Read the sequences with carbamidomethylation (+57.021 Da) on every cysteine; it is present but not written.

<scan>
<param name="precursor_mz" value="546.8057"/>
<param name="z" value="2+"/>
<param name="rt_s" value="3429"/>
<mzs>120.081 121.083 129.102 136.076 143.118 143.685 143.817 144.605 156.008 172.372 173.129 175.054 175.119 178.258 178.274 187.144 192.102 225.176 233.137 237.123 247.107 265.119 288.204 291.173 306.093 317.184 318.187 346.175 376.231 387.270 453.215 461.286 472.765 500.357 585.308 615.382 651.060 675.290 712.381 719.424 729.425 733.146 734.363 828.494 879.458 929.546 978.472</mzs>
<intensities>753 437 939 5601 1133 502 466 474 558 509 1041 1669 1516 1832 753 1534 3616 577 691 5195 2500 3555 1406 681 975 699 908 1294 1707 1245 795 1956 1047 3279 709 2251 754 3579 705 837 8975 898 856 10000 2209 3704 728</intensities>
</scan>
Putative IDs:
* YTVNDLVLR, probability 99%
Modified residues: none | Chemical formula: C49H81N13O15 | Precursor mass error: -0.6 ppm | Matched intensity: 57% | Cleavages seen: 8 of 8 | Protein: Cholesterol side-chain cleavage enzyme, mitochondrial (Cyp11a1, Q9QZ82) | Species: Mus musculus | Stretches of unproven order: none
Peak labels:
175.119 y1
288.204 y2
387.270 y3
500.357 y4
615.382 y5
729.425 y6
828.494 y7
929.546 y8
265.119 b2
247.107 b2-H2O
346.175 b3-H2O
237.123 a2
136.076 imm Y

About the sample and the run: The sample under study is from Mus musculus. Proteins were digested with trypsin. Setup: Orbitrap Fusion Lumos, HCD.